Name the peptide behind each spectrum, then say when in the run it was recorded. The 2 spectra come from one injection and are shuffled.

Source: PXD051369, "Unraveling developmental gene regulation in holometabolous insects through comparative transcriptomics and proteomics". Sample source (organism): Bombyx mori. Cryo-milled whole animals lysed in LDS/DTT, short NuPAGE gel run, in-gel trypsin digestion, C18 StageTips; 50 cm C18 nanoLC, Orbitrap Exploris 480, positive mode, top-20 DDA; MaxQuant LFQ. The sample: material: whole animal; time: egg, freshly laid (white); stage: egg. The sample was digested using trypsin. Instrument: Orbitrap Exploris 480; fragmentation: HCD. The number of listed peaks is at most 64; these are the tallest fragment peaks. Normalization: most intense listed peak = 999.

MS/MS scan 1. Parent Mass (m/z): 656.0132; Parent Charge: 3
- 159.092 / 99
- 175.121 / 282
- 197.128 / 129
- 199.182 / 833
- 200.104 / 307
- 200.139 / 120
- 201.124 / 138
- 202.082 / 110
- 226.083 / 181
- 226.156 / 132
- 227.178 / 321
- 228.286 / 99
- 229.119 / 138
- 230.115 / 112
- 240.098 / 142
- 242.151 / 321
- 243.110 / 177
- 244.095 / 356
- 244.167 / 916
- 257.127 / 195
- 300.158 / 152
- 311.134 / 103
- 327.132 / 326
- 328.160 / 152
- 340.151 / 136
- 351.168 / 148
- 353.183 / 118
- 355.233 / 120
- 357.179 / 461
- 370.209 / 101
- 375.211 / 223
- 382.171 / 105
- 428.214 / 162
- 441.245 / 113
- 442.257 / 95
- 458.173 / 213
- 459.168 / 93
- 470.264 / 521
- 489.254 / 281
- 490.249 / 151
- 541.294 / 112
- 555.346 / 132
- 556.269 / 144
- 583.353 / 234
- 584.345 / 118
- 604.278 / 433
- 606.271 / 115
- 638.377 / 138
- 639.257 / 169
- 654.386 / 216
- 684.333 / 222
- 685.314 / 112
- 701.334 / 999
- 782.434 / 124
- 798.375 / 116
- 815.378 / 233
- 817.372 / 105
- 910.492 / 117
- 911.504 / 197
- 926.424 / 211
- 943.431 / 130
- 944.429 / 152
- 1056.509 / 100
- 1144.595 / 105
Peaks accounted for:
mz,ion
244.167,y_2 +PK
375.211,y_3 +M
489.254,y_4 +N
604.278,y_5 +N(+0.98)
701.334,y_6 +P
351.168,y_6++
815.378,y_7 +N
943.431,y_8 +Q
1056.509,y_9 +L
227.178,b_2 +IL
355.233,b_3 +Q
470.264,b_4 +D
583.353,b_5 +I
654.386,b_6 +A
782.434,b_7 +Q
910.492,b_8 +Q
226.156,y_2-H2O
926.424,y_8-NH3
199.182,a_2
200.104,internal AQ
201.124,internal DI-CO
229.119,internal DI
242.151,internal LQ
243.110,internal QN
244.095,internal QD
257.127,internal QQ
300.158,internal DIA
327.132,internal NPN(+0.98)
357.179,internal LQD
370.209,internal QQL
428.214,internal QDIA
441.245,internal IAQQ
458.173,internal PN(+0.98)NM
944.429,y_8 isotope
Match: ILQDIAQQLQNPN(+0.98)NMPK [0.90]; alternatively ILQDIAQQLQNPNN(+0.98)MPK [0.10]
The peaks do not settle the modification site.
tR = 91.2 min

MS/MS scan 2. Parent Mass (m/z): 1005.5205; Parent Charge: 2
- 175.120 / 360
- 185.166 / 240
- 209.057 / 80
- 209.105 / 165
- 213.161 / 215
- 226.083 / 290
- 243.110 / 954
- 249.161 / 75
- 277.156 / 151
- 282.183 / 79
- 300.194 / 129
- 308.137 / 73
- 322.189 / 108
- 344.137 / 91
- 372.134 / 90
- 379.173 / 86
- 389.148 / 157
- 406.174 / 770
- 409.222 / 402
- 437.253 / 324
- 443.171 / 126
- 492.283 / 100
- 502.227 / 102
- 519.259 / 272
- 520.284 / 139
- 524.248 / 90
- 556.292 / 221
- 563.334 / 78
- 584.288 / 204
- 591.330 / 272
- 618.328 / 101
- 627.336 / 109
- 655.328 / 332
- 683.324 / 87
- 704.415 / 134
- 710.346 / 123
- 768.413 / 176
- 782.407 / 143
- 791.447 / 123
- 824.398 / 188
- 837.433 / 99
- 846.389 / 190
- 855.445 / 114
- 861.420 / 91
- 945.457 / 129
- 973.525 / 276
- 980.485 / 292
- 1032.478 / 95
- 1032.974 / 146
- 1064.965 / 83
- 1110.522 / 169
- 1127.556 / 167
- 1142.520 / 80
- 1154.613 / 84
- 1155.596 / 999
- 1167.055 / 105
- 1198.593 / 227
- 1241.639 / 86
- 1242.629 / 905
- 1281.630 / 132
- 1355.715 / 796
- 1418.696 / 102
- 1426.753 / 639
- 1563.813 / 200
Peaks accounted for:
mz,ion
175.120,y_1 +R
437.253,y_3 +YV
683.324,y_5 +MN(+0.98)
846.389,y_6 +Y
945.457,y_7 +V
1155.596,y_9 +PI
1242.629,y_10 +S
1355.715,y_11 +L
1426.753,y_12 +A
1563.813,y_13 +H
782.407,y_13++
213.161,b_2 +IV
300.194,b_3 +S
584.288,b_5 +M(+15.99)H
655.328,b_6 +A
768.413,b_7 +L
855.445,b_8 +S
282.183,b_3-H2O
591.330,b_6-CH4SO
704.415,b_7-CH4SO
791.447,b_8-CH4SO
837.433,b_8-H2O
185.166,a_2
556.292,a_5
627.336,a_6
973.525,parent-CH4SO++
209.105,internal HA
322.189,internal HAL
372.134,internal SM(+15.99)H
409.222,internal HALS
443.171,internal SM(+15.99)HA
Match: IVSM(+15.99)HALSPIVYMN(+0.98)YVR [0.98]
tR = 101.4 min